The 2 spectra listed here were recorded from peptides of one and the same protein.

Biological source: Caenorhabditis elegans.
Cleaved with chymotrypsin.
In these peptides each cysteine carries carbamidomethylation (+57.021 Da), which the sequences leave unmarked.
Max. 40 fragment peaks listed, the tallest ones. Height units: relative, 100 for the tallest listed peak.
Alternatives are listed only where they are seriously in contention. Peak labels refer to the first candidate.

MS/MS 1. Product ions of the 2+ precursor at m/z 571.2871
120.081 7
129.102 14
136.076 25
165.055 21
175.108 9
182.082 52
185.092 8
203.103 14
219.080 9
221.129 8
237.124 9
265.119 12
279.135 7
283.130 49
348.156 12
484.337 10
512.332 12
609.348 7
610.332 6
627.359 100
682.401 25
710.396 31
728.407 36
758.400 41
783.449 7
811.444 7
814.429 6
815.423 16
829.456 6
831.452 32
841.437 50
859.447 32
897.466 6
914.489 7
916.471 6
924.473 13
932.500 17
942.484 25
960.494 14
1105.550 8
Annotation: y1 = 182.082; y2 = 283.130; b4 = 512.332; b5 = 627.359; b6 = 758.400; b7 = 859.447; b8 = 960.494; y2-H2O = 265.119; b5-H2O = 609.348; b5-NH3 = 610.332; b7-H2O = 841.437; b8-H2O = 942.484; a4 = 484.337; a7 = 831.452; a8 = 932.500; int TT-CO = 175.108; int TT-H2O = 185.092; int TT = 203.103; immonium Y = 136.076
Ranked matches:
1. KRQVDMTTY, probability 0.99

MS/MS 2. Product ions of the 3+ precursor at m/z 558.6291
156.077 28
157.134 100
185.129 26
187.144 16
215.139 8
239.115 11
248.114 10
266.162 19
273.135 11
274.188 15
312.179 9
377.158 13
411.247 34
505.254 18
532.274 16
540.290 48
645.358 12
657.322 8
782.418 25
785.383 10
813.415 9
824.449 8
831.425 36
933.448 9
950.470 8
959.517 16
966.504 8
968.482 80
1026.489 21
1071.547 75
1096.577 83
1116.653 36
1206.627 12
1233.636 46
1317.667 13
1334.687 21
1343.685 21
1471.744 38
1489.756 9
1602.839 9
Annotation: y1 = 156.077; y2 = 312.179; y3 = 411.247; y4 = 540.290; y6 = 782.418; y8 = 968.482; y9 = 1096.577; y10 = 1233.636; y12 = 1489.756; y13 = 1602.839; b2 = 185.129; y8-H2O = 950.470; y11-H2O = 1343.685; y12-H2O = 1471.744; a2 = 157.134; int HK = 266.162
Ranked matches:
1. ALQQHKGELEEVRH, probability 0.99

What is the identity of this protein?
Lamin-1 (lmn-1, Q21443).

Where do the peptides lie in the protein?
ALQQHKGELEEVRH (221-234), KRQVDMTTY (235-243).

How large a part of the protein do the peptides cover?
Covered residues: 23/566 (4%).